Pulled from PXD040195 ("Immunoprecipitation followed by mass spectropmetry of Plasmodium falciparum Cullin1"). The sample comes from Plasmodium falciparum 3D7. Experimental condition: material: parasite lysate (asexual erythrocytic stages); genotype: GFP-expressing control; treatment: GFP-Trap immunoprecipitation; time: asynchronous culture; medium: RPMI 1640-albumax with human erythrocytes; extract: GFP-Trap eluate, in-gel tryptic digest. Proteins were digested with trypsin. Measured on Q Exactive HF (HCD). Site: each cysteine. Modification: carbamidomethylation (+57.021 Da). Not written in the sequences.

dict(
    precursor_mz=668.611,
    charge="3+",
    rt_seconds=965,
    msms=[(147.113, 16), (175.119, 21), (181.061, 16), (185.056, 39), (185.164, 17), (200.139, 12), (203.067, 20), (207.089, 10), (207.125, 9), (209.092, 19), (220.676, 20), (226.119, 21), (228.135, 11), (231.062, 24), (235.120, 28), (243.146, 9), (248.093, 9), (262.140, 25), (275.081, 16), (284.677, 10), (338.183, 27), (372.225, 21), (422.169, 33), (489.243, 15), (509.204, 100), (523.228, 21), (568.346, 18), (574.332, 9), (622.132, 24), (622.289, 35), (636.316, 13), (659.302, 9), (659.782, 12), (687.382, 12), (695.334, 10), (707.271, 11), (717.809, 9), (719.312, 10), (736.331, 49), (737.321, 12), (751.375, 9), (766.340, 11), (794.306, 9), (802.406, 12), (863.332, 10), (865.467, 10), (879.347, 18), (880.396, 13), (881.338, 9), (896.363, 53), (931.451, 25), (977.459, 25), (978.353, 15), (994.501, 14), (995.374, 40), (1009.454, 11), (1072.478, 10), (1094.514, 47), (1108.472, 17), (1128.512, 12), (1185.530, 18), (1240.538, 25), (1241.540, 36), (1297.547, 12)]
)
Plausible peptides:
- DDQNPHSSNICNISCDK | 0.99
Modifications: only the fixed ones
Formula: C77H122N26O33S2
Matched intensity: 50%
Cleavages seen: 14 of 16
Protein: Alpha-lactalbumin (LALBA, P00711)
Peak assignments: 509.20 y4 | 896.36 y7 | 736.33 y6 | 995.37 b9 | 622.29 y5 | 422.17 y3 | 235.12 internal-PH | 262.14 y2 | 231.06 b2 | 523.23 internal-PHSSN | 203.07 a2 | 879.35 y7-NH3 | 1108.47 b10 | 147.11 y1 | 275.08 internal-CN | 978.35 b9-NH3 | 200.14 internal-NI-CO | 1297.55 y11 | 228.14 internal-NI | 1009.45 y8 | 707.27 b6 | 766.34 y13 2+ | 719.31 y6-NH3 | 863.33 b8-H2O | 717.81 y12 2+ | 881.34 b8 | 794.31 b7 | 207.13 internal-PH-CO